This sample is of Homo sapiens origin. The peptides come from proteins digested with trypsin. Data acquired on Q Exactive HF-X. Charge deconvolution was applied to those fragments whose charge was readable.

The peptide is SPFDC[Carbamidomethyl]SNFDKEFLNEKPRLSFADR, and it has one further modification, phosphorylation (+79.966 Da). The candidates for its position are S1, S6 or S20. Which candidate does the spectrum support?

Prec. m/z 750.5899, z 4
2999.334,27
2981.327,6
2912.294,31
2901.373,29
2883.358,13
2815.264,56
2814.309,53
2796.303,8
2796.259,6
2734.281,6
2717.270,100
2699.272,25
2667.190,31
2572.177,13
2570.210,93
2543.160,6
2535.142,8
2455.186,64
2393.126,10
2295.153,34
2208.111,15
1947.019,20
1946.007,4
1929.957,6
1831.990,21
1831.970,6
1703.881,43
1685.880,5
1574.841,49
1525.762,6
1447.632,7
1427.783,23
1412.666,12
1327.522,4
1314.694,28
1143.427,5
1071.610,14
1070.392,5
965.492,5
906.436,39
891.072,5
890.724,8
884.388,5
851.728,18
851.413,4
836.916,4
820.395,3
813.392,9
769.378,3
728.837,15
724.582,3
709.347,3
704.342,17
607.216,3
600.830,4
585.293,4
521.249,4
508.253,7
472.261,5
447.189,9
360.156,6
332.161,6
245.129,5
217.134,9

Position of the modification: S20. Written out: SPFDC[Carbamidomethyl]SNFDKEFLNEKPRLS[Phospho]FADR. S20 accounts for y11 at 1412.666, y12 at 1525.762 and y15 at 1929.957, which S6 cannot do. The assignment to S20 agrees with y20+++ at 851.728, y11 at 1412.666 and y23 at 2912.294, while the assignment to S1 does not.

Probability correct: 99%
Ions assigned: 2717.27 is y22-H3PO4; 2570.21 is y21-H3PO4; 2455.19 is y20-H3PO4; 2815.26 is y22; 2814.31 is y23-H3PO4; 1574.84 is y13-H3PO4; 1703.88 is y14-H3PO4; 2295.15 is y19-H3PO4; 2912.29 is y23; 1314.69 is y11-H3PO4; 2999.33 is p; 1427.78 is y12-H3PO4; 1831.99 is y15-H3PO4; 1947.02 is y16-H3PO4; 851.73 is y20+++; 2208.11 is y18-H3PO4; 728.84 is y23++++; 1071.61 is y9-H3PO4; 1412.67 is y11; 2393.13 is y19; 447.19 is b4; 217.13 is int PF-CO; 2535.14 is y20-H2O; 508.25 is y4; 1447.63 is y23-H2O++; 1525.76 is y12; 360.16 is int PFD; 1929.96 is y15; 332.16 is b3; 245.13 is int PF; 965.49 is y15++; 1070.39 is b9; 472.26 is y8-H3PO4++; 600.83 is y10-H3PO4++; 585.29 is y9++; 1327.52 is b11; 836.92 is y13++; 521.25 is y8++; 769.38 is y18+++; 607.22 is b5